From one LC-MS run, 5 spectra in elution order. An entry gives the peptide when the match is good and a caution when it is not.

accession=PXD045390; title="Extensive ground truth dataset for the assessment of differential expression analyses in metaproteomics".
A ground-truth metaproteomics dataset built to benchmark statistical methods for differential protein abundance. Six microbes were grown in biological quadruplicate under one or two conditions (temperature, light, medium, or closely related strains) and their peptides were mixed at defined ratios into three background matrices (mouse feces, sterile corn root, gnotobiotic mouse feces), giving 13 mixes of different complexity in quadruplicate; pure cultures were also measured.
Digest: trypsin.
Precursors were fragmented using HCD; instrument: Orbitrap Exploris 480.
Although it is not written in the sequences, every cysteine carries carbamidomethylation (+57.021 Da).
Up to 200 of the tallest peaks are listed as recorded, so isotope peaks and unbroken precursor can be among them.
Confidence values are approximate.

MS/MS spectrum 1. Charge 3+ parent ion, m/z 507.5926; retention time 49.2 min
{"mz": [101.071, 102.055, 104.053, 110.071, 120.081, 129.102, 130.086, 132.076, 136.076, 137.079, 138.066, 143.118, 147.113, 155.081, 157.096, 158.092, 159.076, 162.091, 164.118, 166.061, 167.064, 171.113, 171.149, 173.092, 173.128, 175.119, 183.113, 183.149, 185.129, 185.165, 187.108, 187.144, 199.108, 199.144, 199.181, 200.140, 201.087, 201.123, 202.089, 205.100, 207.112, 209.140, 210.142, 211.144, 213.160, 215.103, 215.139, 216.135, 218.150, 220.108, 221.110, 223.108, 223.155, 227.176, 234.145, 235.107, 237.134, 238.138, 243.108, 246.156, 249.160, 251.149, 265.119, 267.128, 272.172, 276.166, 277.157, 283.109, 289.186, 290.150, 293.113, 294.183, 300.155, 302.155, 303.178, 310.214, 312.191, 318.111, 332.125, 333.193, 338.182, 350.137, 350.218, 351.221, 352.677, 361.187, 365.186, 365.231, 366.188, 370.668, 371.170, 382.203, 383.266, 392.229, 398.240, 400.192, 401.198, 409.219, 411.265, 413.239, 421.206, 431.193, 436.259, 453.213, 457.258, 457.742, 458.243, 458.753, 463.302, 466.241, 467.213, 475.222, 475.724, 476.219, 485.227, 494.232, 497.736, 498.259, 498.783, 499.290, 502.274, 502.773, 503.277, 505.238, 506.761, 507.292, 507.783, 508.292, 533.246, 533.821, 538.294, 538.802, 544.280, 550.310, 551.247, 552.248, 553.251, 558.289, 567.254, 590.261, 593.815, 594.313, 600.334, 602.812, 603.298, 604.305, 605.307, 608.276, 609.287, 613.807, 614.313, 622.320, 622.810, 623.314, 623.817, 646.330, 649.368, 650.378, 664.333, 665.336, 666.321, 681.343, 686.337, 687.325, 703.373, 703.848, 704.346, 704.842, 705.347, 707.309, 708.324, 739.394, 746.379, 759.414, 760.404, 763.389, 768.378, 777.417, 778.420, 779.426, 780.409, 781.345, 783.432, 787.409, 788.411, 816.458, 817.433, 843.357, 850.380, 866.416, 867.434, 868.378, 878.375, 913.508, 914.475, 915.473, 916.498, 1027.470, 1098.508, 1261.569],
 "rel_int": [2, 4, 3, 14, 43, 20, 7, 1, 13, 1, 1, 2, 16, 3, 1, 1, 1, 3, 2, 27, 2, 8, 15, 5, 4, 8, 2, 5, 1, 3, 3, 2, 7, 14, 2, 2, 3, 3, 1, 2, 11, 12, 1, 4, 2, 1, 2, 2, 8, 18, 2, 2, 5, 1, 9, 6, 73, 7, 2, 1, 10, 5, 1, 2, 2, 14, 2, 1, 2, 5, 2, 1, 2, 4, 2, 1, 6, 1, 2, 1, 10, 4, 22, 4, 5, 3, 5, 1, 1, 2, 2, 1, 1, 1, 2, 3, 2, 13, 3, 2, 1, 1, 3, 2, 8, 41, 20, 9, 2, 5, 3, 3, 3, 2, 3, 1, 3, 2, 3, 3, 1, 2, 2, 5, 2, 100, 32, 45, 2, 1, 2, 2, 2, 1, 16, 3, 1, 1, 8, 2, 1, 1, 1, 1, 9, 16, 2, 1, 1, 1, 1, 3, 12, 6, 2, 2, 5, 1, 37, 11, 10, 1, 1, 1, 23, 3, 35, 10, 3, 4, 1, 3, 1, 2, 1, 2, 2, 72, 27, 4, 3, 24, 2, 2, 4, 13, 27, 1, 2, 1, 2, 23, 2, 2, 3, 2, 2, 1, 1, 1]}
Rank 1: no reliable match
Seems to contain ions of: TPIVVNDTR (2+), giving 175.119 -> y1 | 199.108 -> b2 | 276.166 -> y2 | 312.191 -> b3 | 505.238 -> y4 | 604.305 -> y5 | 703.373 -> y6 | 739.394 -> b7 | 816.458 -> y7 | 913.508 -> y8

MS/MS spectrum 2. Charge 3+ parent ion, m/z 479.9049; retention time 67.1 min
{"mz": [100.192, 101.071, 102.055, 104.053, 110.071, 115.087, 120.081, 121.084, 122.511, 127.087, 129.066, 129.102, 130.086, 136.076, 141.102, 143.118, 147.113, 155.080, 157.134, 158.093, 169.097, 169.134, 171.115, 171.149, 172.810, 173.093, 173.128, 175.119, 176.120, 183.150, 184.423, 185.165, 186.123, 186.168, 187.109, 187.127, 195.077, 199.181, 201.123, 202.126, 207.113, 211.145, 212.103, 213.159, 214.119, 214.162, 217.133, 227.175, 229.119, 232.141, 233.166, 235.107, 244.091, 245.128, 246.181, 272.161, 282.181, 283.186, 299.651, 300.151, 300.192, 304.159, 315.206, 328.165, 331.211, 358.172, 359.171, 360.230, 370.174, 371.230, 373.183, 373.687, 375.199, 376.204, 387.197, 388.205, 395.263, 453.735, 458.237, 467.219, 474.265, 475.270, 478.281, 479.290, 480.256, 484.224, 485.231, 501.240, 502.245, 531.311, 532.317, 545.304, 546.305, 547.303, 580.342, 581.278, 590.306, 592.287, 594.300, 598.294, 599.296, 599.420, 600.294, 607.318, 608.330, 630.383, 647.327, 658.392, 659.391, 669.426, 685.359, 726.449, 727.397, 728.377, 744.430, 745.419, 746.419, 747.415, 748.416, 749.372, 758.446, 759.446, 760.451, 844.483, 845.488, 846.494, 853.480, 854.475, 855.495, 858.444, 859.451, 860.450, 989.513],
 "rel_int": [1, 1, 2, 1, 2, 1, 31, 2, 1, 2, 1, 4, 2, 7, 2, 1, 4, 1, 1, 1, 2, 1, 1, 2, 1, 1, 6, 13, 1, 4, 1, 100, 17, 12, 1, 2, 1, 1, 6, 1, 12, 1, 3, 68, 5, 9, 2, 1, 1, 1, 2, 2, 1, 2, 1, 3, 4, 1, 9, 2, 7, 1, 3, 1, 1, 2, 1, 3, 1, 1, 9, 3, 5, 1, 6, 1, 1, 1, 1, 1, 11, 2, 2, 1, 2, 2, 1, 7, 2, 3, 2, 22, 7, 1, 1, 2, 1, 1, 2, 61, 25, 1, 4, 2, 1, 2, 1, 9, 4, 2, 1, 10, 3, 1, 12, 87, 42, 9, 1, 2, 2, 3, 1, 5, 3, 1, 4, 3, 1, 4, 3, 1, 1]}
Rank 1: unassigned
Seems to contain ions of: LVSLAVAER (2+), giving 175.119 -> y1 | 213.159 -> b2 | 300.192 -> b3 | 304.159 -> y2 | 375.199 -> y3 | 474.265 -> y4 | 545.304 -> y5 | 658.392 -> y6 | 745.419 -> y7 | 844.483 -> y8

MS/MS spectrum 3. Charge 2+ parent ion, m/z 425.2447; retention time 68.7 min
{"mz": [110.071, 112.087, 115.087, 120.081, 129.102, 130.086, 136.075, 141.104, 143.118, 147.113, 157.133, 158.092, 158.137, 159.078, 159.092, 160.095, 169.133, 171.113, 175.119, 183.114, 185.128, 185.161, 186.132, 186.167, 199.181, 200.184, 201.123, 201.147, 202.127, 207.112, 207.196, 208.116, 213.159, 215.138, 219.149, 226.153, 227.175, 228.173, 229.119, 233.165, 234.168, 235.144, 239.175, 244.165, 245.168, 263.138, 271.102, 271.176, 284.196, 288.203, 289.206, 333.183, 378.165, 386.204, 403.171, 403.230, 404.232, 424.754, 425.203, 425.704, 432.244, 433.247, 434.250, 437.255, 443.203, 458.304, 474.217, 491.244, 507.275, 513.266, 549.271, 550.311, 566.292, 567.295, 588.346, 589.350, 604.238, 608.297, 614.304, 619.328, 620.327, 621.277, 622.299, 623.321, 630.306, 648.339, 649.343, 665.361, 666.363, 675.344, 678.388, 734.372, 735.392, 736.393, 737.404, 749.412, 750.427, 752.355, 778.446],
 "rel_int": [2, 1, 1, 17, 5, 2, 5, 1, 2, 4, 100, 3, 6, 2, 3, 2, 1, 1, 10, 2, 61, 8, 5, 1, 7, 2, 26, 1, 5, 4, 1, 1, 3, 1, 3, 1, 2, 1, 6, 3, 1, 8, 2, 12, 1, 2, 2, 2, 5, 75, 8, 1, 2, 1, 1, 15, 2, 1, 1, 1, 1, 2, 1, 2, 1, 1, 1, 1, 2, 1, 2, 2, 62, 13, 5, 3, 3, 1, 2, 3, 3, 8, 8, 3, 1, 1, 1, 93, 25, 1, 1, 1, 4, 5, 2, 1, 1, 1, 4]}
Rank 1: ALVYDLR (0.95)
Precursor error: -0.9 ppm
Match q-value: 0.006
Marked peaks: 157.133 -> a2 | 665.361 -> y5 | 288.203 -> y2 | 566.292 -> y4 | 185.128 -> b2 | 201.123 -> int(DL-CO) | 666.363 -> y5 isotope | 403.230 -> y3 | 567.295 -> y4 isotope | 175.119 -> y1 | 235.144 -> int(VY-CO) | 289.206 -> y2 isotope | 158.137 -> a2 isotope | 229.119 -> int(DL) | 202.127 -> int(DL-CO) isotope | 186.132 -> b2 isotope | 136.075 -> imm(Y) | 284.196 -> b3 | 778.446 -> y6 | 213.159 -> int(LV) | 158.092 -> y1-NH3 | 378.165 -> int(VYD) | 271.176 -> y2-NH3 | 549.271 -> y4-NH3 | 404.232 -> y3 isotope | 263.138 -> int(VY) | 386.204 -> y3-NH3 | 648.339 -> y5-NH3 | 333.183 -> y5 2+ | 649.343 -> y5-NH3 isotope | 112.087 -> imm(R-NH3)

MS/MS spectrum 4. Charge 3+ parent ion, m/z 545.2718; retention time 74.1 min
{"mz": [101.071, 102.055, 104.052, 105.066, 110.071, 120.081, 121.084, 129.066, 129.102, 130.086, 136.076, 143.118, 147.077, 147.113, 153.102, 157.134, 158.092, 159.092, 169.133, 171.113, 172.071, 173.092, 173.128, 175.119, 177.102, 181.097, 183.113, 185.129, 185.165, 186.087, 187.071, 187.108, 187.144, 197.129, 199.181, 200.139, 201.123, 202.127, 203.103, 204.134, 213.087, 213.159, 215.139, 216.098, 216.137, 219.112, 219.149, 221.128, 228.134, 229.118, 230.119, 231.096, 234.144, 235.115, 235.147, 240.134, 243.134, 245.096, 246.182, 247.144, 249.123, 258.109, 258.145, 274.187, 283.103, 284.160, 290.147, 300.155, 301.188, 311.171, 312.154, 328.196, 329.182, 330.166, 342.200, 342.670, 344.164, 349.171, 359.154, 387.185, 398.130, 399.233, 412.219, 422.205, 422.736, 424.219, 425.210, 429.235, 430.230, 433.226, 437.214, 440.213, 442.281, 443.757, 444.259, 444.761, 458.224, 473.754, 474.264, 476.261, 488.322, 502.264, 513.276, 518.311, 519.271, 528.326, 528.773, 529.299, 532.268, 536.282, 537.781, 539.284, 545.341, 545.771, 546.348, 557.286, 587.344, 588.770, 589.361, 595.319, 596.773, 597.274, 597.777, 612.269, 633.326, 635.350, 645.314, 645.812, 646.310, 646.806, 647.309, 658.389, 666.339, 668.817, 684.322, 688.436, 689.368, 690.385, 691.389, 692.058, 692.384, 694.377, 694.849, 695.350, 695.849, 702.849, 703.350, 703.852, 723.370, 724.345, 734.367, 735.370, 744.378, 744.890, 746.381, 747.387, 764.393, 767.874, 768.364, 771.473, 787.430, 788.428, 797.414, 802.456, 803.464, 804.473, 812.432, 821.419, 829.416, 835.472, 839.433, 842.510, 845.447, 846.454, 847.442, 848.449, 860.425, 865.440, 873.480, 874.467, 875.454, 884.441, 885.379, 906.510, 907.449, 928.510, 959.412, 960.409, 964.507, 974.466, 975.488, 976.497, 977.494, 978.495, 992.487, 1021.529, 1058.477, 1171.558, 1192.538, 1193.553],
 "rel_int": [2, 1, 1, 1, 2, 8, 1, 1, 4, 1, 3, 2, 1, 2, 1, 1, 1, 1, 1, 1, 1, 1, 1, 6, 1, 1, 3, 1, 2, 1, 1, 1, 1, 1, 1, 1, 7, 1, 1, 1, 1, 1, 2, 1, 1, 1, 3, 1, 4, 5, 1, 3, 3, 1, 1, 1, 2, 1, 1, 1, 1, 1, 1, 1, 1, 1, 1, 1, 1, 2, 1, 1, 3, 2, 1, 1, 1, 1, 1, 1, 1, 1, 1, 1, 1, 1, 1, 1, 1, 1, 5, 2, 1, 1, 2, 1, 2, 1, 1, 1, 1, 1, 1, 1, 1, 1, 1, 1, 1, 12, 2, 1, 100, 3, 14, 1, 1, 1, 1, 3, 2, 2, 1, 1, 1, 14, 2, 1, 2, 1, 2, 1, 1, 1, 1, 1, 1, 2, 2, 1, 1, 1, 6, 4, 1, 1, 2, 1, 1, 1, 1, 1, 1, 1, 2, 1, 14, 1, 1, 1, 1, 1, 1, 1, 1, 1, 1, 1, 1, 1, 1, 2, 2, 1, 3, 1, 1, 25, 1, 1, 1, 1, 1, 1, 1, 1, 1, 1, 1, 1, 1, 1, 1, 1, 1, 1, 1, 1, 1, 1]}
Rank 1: no reliable match

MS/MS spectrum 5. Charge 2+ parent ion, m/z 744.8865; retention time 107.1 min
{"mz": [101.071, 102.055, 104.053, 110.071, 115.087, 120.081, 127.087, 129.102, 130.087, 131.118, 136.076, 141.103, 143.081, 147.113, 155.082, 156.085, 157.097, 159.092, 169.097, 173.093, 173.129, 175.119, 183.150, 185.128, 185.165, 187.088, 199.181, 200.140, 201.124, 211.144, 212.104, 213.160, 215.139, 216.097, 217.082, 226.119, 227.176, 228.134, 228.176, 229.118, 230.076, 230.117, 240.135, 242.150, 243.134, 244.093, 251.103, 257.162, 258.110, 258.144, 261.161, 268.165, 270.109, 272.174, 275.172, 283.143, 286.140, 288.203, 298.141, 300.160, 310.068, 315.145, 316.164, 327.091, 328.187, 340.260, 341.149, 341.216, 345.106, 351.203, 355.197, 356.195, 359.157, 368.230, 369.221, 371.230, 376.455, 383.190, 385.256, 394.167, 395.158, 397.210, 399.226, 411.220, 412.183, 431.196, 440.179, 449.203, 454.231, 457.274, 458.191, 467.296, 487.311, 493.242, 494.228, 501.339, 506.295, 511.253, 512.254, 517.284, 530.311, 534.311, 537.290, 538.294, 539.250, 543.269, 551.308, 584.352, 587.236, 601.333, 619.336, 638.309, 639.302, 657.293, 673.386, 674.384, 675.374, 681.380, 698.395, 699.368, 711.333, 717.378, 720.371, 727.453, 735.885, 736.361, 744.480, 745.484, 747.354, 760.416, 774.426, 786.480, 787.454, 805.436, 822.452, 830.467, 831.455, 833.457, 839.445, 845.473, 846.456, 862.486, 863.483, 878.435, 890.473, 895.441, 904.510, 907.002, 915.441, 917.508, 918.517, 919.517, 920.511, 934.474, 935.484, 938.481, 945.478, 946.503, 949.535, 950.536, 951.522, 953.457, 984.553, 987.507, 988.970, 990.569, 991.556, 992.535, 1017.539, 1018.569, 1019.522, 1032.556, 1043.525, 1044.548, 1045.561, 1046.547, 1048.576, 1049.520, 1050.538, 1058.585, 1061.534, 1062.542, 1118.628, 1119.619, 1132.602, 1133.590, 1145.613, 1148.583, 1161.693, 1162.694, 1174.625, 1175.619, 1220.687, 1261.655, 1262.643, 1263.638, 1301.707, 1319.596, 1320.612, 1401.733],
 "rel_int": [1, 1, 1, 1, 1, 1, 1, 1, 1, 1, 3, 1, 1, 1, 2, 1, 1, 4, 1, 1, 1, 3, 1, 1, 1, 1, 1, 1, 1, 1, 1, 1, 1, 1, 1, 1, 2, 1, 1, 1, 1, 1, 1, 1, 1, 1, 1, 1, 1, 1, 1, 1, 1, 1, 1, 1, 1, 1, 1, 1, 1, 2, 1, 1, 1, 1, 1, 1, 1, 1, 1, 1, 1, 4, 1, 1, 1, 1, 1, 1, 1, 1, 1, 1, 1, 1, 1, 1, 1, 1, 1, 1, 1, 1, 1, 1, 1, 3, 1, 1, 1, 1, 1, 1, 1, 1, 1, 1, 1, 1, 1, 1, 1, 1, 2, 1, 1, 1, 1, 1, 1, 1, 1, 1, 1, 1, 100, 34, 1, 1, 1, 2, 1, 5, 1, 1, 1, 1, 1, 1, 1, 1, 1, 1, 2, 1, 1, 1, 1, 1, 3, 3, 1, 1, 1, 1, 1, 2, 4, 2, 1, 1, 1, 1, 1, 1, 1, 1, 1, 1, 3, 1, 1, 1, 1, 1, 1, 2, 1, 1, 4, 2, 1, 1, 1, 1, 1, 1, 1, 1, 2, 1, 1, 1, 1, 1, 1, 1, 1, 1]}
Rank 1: GAWIDTFNPQALR (0.95)
Precursor error: +4.3 ppm
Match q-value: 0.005
Marked peaks: 159.092 -> imm(W) | 1061.534 -> y9 | 175.119 -> y1 | 315.145 -> b3 | 946.503 -> y8 | 1062.542 -> y9 isotope | 1174.625 -> y10 | 584.352 -> y5 | 845.473 -> y7 | 698.395 -> y6 | 120.081 -> imm(F) | 1175.619 -> y10 isotope | 101.071 -> a2 | 1043.525 -> y9-H2O | 735.885 -> precursor-H2O 2+ | 736.361 -> precursor-NH3 2+ | 288.203 -> y2
Another precursor seems to contribute: AASEIEGLTALMER (2+), giving 143.081 -> b2 | 359.157 -> b4 | 720.371 -> y6 | 833.457 -> y7 | 890.473 -> y8 | 1019.522 -> y9 | 1132.602 -> y10 | 1261.655 -> y11